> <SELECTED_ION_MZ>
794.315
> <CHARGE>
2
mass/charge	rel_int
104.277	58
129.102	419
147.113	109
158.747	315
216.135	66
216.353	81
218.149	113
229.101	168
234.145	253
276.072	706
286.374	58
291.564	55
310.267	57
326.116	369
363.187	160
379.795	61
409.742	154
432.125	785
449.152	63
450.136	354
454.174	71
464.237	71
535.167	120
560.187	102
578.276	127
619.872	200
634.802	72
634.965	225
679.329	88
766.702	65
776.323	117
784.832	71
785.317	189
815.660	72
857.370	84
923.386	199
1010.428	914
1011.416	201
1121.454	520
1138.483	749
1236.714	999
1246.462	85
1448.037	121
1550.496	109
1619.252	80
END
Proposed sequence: KSC[Carbamidomethyl]C[Carbamidomethyl]SC[Carbamidomethyl]C[Carbamidomethyl]PLGC[Carbamidomethyl]AK
Certainty: 90%
Mods: carbamidomethylation on C3, carbamidomethylation on C4, carbamidomethylation on C6, carbamidomethylation on C7 and carbamidomethylation on C11 | Formula: C59H102N20O21S5 | Calculated mass: 1586.6132 Da | Matched intensity: 9% | Cleavages seen: 3 of 12 | Order not fixed by the main ion series: K1-S2, C3-C11
Peak labels: {"129.10": "y1-H2O", "147.11": "y1", "216.14": "b2", "218.15": "y2", "785.32": "precursor-H2O++"}

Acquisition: Sample species: Homo sapiens. Sample details: strain: HCT116; material: cells; treatment: DSP crosslinking; extract: immunoprecipitation, on-bead tryptic digest. Proteolytic enzyme: trypsin. The instrument was Q Exactive Plus. Fragments with a clear isotope pattern were recalculated as singly charged ions.